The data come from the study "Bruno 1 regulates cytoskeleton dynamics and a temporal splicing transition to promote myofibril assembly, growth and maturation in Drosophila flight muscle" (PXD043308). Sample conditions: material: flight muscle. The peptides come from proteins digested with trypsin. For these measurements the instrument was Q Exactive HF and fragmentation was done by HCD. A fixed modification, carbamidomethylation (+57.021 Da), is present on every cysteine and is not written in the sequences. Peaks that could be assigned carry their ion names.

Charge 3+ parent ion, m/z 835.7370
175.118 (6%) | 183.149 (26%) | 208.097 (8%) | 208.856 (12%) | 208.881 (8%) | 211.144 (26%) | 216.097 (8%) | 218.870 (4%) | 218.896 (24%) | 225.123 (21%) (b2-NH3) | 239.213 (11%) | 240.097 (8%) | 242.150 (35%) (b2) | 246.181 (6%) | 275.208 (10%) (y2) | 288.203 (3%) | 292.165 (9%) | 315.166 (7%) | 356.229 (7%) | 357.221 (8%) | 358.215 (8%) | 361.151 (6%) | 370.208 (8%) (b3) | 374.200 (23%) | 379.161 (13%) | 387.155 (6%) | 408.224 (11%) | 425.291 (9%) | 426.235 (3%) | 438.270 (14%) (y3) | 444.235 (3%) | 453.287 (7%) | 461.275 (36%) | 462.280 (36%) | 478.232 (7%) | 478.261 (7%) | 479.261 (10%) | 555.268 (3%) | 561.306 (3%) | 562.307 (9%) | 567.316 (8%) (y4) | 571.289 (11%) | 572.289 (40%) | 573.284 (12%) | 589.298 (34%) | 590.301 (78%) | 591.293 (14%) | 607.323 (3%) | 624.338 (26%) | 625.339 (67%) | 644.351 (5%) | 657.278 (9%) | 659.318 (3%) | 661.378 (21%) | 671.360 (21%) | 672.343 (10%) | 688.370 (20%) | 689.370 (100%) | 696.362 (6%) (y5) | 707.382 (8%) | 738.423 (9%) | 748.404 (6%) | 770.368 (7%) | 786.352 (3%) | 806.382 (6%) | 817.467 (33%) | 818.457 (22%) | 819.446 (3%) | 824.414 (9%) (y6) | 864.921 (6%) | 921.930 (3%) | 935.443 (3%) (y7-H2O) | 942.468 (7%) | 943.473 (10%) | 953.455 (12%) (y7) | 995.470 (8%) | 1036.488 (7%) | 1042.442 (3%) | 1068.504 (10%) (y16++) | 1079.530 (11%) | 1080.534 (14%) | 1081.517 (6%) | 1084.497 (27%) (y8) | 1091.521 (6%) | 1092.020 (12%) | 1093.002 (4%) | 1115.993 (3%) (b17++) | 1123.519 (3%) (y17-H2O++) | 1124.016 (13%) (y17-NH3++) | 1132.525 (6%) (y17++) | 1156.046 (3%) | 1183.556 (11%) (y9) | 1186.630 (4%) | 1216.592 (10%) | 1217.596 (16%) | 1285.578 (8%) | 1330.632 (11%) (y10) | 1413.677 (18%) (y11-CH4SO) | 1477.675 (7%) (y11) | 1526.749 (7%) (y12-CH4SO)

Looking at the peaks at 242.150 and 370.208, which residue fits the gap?
The residue mass of glutamine (Q) is 128.059, which matches the gap of 128.058.

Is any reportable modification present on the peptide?
Yes, list oxidation on M9.

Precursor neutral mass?
From (m/z − 1.00728) × 3 we get 2504.189 Da.

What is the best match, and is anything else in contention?
LQQFFNHIM[Oxidation]FVMEQEEYKK (confidence 0.99)

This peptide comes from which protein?
Myosin heavy chain, muscle (Mhc, P05661), residues 484 to 502 (not unique: other genes encoding it, 2).